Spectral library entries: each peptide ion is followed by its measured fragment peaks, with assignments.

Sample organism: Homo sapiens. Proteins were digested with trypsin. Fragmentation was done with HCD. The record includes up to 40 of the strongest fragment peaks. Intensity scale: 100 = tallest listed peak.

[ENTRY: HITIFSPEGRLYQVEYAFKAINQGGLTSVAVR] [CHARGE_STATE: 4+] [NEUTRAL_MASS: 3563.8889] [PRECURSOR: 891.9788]
110.072: 34 "Imm-H"
129.102: 17
175.119: 11 "y1"
178.134: 12
223.155: 100 "a2"
230.114: 13
251.150: 92 "b2"
276.171: 8 "FK internal"
290.161: 11
301.151: 12
352.198: 11 "b3"
447.271: 10 "b4-H2O"
465.282: 8 "b4"
531.327: 8 "y5"
612.351: 8 "b5"
632.374: 14 "y6"
640.872: 20
802.479: 13 "y8"
859.500: 49 "y9"
885.962: 12 "b15++"
887.477: 11 "precursor-H2O++++"
887.730: 21 "precursor-NH3++++"
887.979: 21 "precursor-NH3++++ iso1"
956.514: 14
967.493: 10 "b16++"
985.194: 10 "y27+++"
987.558: 28 "y10"
1003.014: 17 "b17++"
1034.216: 17 "y28+++"
1051.042: 12
1071.905: 9 "y29+++"
1076.551: 12 "b18++"
1099.917: 11
1101.601: 48 "y11"
1105.594: 74 "y30+++"
1143.301: 8
1143.623: 22
1214.684: 23 "y12"
1280.734: 8
1285.722: 28 "y13"
$$$$
Certainty: confident, 99%

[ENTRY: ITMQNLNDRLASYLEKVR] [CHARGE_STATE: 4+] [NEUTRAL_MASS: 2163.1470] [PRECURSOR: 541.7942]
149.073: 9
157.096: 28
173.128: 26
175.118: 17 "y1"
187.143: 31 "a2"
197.128: 11 "b2-H2O"
205.100: 27 "TM-CO internal"
215.139: 20 "b2"
233.094: 8 "TM internal"
243.078: 8
260.105: 12 "MQ internal"
374.145: 7 "MQN internal"
402.281: 27 "y3"
531.320: 35 "y4"
595.648: 7
600.991: 31
617.862: 34 "y10++"
638.995: 8
639.328: 11
644.407: 28 "y5"
675.377: 8 "y11++"
723.892: 6 "y12-NH3++"
732.398: 50 "y12++"
788.939: 31 "y13++"
807.465: 8 "y6"
826.581: 8
837.448: 26 "y14-NH3++"
845.961: 100 "y14++"
851.950: 7
880.460: 6
892.969: 10
894.499: 31 "y7"
900.985: 13 "y15-H2O++"
901.477: 58 "y15-NH3++"
909.989: 86 "y15++"
915.477: 13
965.539: 11 "y8"
976.011: 7
995.480: 8
1078.620: 8 "y9"
$$$$
Certainty: confident, 99%

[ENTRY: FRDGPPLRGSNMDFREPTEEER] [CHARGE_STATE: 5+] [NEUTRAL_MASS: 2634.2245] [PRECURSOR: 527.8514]
102.055: 11 "Imm-E"
104.053: 21 "Imm-M"
110.071: 6
120.081: 20 "Imm-F"
175.119: 21 "y1"
287.148: 11
304.160: 34 "y2"
419.203: 15 "b3"
433.201: 24 "y3"
448.229: 7 "a4"
476.224: 48 "b4"
542.287: 7 "b10++"
544.235: 10 "y4-H2O"
558.229: 10
562.245: 23 "y4"
585.311: 18
587.777: 13 "y9-H2O++"
596.350: 14
596.782: 84 "y9++"
599.308: 100 "b11++"
610.961: 7
612.316: 20
616.636: 11
620.292: 7
625.967: 12 "b16+++"
645.289: 9 "y5-H2O"
650.832: 8
654.295: 37 "y10++"
664.829: 7 "b12++"
671.315: 8
677.326: 6
682.658: 9
685.997: 10
686.331: 14
688.324: 33 "y17+++"
713.828: 10 "b13-NH3++"
722.341: 17 "b13++"
760.348: 14 "y6"
871.406: 20
889.395: 9 "y7"
$$$$
Certainty: confident, 99%